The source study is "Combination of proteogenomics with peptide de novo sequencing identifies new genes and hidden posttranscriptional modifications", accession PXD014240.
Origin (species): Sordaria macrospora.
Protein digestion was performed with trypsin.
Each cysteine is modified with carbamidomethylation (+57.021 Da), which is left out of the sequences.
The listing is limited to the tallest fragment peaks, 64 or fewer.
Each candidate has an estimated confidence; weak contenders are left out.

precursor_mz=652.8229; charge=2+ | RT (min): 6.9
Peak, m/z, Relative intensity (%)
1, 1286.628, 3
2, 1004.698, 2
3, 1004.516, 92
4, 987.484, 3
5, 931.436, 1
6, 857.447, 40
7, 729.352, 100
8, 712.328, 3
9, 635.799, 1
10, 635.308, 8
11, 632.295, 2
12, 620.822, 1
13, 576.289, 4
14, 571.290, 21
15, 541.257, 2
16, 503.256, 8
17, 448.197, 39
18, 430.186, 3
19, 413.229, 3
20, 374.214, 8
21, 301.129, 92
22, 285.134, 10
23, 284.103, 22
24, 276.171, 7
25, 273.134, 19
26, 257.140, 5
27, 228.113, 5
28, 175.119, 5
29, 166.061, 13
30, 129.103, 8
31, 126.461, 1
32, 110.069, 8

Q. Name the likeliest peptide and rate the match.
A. YHFKPEEAQR (secure)

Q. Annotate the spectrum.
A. H immonium = 110.069, y1 = 175.119, int(HF-CO) = 257.140, a2 = 273.134, int(FK) = 276.171, int(HF) = 285.134, b2 = 301.129, y3 = 374.214, int(HFK) = 413.229, b3-H2O = 430.186, b3 = 448.197, y4 = 503.256, y9 2+ = 571.290, b4 = 576.289, y5 = 632.295, y6-NH3 = 712.328, y6 = 729.352, y7 = 857.447, b7 = 931.436, y8-NH3 = 987.484, y8 = 1004.516

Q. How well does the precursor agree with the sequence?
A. Using the theoretical m/z of 652.8227, one obtains an error of +0.2 ppm.

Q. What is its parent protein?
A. non-specific serine/threonine protein kinase (SMACR_01589, A0A8S8ZWW1), residues 443 to 452.